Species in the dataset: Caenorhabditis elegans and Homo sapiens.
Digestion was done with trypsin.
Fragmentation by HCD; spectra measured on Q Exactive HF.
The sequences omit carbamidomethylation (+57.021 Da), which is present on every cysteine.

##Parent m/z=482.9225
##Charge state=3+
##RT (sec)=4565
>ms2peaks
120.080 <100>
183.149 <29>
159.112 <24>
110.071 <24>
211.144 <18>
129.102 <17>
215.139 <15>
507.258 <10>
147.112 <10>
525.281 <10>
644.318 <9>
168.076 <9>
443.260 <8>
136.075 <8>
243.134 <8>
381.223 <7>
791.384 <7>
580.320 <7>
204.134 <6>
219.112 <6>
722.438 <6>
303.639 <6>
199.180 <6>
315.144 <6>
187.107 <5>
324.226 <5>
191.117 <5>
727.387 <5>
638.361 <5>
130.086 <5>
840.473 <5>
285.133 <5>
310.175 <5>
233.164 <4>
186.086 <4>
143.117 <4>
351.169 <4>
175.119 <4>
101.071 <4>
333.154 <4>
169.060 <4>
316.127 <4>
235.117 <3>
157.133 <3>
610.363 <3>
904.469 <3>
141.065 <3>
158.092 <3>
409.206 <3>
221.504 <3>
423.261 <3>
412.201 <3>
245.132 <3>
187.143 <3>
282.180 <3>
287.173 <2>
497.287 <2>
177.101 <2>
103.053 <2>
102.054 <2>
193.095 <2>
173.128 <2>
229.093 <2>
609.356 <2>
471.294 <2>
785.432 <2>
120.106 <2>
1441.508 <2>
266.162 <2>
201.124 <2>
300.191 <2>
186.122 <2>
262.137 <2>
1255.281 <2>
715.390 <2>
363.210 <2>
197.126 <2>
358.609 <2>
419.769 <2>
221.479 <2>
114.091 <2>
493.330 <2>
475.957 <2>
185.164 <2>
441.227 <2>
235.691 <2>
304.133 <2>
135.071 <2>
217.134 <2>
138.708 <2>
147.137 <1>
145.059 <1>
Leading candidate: QGFPIIFHGVM[Oxidation]GK (99%)
Elemental formula: C68H103N17O16S | Theoretical neutral mass: 1445.7489 Da | Precursor error: -2.3 ppm | Intensity explained: 64% | Protein match: Helicase MOV-10 (MOV10, Q9HCE1) | Residues: 772-784 | Residues whose order the peaks leave open: Q1-G2, P4-I5, G9-V10
Assigned peaks: 147.112 is y1 | 204.134 is y2 | 351.169 is y3 | 507.258 is y5 | 644.318 is y6 | 791.384 is y7 | 904.469 is y8 | 186.086 is b2 | 333.154 is b3 | 129.102 is y1-H2O | 130.086 is y1-NH3 | 186.122 is y2-H2O | 187.107 is y2-NH3 | 287.173 is y3-CH4SO | 443.260 is y5-CH4SO | 580.320 is y6-CH4SO | 727.387 is y7-CH4SO | 840.473 is y8-CH4SO | 168.076 is b2-H2O | 169.060 is b2-NH3 | 315.144 is b3-H2O | 316.127 is b3-NH3 | 412.201 is b4-H2O | 525.281 is b5-H2O | 638.361 is b6-H2O | 785.432 is b7-H2O | 101.071 is a1 | 158.092 is a2 | 183.149 is PI-CO internal | 211.144 is PI internal | 285.133 is FH internal | 304.133 is GVM[Oxidation] internal | 324.226 is PII internal | 471.294 is FPII internal | 110.071 is imm H | 120.080 is imm F